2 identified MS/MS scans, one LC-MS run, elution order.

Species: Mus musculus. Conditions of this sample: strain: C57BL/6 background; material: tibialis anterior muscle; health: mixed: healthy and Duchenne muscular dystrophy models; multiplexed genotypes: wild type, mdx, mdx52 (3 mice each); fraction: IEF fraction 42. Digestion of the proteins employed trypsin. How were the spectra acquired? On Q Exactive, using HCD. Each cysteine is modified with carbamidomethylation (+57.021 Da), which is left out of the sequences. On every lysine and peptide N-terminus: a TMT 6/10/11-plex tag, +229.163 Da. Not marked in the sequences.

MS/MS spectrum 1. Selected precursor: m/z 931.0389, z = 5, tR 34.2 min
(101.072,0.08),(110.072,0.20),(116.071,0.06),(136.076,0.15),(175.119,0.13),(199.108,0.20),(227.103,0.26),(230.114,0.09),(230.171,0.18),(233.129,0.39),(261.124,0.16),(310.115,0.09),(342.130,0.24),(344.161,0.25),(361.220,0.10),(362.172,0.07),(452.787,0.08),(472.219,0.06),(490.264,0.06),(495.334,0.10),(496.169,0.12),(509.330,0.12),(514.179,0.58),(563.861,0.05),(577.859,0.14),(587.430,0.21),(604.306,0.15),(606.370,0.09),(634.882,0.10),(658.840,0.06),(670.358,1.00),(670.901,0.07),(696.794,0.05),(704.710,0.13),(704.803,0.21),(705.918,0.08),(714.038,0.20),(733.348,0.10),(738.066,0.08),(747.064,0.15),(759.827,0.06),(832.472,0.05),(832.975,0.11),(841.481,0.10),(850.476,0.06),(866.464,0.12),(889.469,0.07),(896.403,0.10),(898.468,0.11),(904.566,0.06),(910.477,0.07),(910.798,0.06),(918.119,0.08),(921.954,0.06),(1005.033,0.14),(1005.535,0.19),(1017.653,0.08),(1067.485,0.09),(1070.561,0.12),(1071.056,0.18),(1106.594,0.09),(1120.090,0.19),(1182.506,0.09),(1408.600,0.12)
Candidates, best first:
#1 KPGYIHGGAASTTHGDMVPEDGDPYTQPEDGNYENESVR with an M+2 precursor [0.95]
Modifications: only the fixed ones
Monoisotopic mass: 4648.1454 Da
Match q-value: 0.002
Protein's organism: Mus musculus
Matched peaks: 101.072 -> imm Q | 110.072 -> imm H | 136.076 -> imm Y | 175.119 -> y1 | 199.108 -> int PE-CO | 227.103 -> int PE | 230.114 -> int TQ | 230.171 -> intact tag | 233.129 -> int PY-CO | 261.124 -> int PY | 310.115 -> int HGD | 342.130 -> int PED | 344.161 -> int PYT-H2O | 361.220 -> y3 | 362.172 -> int PYT | 452.787 -> b4++ | 490.264 -> y4 | 509.330 -> b5++ | 514.179 -> int PEDGD | 577.859 -> b6++ | 587.430 -> b1 | 604.306 -> y5 | 606.370 -> b7++ | 634.882 -> b8++ | 670.358 -> b16+++ | 704.803 -> y12++ | 705.918 -> b10++ | 714.038 -> b17+++ | 733.348 -> y6 | 747.064 -> b18+++ | 759.827 -> y13-H2O++ | 841.481 -> b13-H2O++ | 850.476 -> b13++ | 904.566 -> b4 | 918.119 -> b23+++ | 1005.033 -> b16++ | 1005.535 -> b16++ 13C | 1017.653 -> b5 | 1067.485 -> y9 | 1070.561 -> b17++ | 1071.056 -> b17++ 13C | 1120.090 -> b18++ | 1182.506 -> y10 | 1408.600 -> y12

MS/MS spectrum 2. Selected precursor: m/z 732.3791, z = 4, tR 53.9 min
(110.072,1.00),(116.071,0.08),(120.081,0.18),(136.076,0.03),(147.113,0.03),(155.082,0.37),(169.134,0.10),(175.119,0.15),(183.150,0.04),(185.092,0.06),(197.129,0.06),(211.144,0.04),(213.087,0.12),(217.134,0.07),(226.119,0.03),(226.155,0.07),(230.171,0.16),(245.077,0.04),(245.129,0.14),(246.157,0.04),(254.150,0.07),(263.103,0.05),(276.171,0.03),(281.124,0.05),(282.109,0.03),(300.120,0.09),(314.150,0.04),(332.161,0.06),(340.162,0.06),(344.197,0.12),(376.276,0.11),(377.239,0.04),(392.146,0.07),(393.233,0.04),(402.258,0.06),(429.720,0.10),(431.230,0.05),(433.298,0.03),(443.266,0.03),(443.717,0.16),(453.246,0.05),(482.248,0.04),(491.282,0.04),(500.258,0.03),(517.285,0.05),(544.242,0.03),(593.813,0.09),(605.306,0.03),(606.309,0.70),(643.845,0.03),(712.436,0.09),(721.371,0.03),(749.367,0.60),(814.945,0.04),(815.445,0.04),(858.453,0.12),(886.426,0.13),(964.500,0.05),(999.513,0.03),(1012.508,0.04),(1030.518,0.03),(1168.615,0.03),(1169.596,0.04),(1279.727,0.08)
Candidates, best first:
#1 FNDE(me)HIPDSPFVVPVASLSDDARR [0.90]
Modifications: methylation on E4
Monoisotopic mass: 2925.4824 Da
Error: +1.7 ppm
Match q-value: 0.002
Protein's organism: Mus musculus
Matched peaks: 110.072 -> imm H | 120.081 -> imm F | 169.134 -> int VP-CO | 175.119 -> y1 | 183.150 -> int IP-CO | 185.092 -> int SP | 197.129 -> int VP | 211.144 -> int IP | 213.087 -> int PD | 217.134 -> int PF-CO | 230.171 -> intact tag | 245.129 -> int PF | 281.124 -> int E(me)H | 282.109 -> int PDS-H2O | 300.120 -> int PDS | 314.150 -> int SPF-H2O | 332.161 -> int SPF | 344.197 -> int PFV | 377.239 -> b1 | 402.258 -> y3 | 431.230 -> int SPFV | 443.266 -> int PFVV | 443.717 -> b5++ | 491.282 -> b2 | 500.258 -> b6++ | 517.285 -> y4 | 544.242 -> int PDSPF | 593.813 -> y11++ | 606.309 -> b3 | 721.371 -> a4 | 749.367 -> b4 | 814.945 -> y15++ | 815.445 -> y15++ 13C | 858.453 -> y16++ | 886.426 -> b5 | 964.500 -> y18++ | 999.513 -> b6 | 1168.615 -> y11-H2O | 1169.596 -> y11-NH3